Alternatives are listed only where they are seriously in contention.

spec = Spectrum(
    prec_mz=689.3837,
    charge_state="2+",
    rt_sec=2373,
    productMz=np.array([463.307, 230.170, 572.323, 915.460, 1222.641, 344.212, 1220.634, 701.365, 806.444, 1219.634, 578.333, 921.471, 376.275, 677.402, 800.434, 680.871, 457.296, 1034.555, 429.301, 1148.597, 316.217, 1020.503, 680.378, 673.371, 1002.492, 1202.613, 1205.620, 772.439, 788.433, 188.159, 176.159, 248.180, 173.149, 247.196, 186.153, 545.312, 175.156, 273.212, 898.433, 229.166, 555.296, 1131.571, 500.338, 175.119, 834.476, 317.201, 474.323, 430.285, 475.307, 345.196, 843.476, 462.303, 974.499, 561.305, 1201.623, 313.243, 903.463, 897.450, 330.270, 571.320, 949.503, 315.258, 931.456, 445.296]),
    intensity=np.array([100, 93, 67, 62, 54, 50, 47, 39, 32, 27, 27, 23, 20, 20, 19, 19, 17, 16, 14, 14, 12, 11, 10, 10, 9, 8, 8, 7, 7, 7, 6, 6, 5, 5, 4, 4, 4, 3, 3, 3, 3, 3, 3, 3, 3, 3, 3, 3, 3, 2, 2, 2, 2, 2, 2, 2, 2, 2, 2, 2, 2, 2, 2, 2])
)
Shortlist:
1. (tmt)-NLDEVDSK(tmt) [99%]
Modified residues: a TMT 6/10/11-plex tag on the N-terminus and a TMT 6/10/11-plex tag on K8
Theoretical neutral mass: 1376.7553 Da
Error: -1.8 ppm
Backbone bonds with an ion: 7 of 7
Protein match: Leucine carboxyl methyltransferase 1 (BG:DS09217.4, M9NF32)
Residues: 168-175
Taxon: Drosophila melanogaster
Measured neutral mass: 1376.753 Da
Residues whose order the peaks leave open: none
Annotation:
230.170	cleaved tag
316.217	a1
344.212	b1
376.275	y1
429.301	a2
445.296	y2-H2O
457.296	b2
463.307	y2
555.296	b3-NH3
561.305	y3-NH3
572.323	b3
578.333	y3
673.371	a4
677.402	y4
680.378	parent-H2O++
680.871	parent-NH3++
701.365	b4
772.439	a5
788.433	y5-H2O
800.434	b5
806.444	y5
897.450	b6-H2O
898.433	b6-NH3
903.463	y6-H2O
915.460	b6
921.471	y6
974.499	a7
1002.492	b7
1034.555	y7

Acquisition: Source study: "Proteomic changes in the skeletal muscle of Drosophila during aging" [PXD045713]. This sample is of Drosophila melanogaster origin. Sample conditions: run type: fraction series; strain: w1118; material: thorax (skeletal muscle), male; mixed conditions: age 1 week and 8 weeks; fraction: 2. Peptides were generated by digestion with trypsin. Acquired on Orbitrap Fusion with HCD.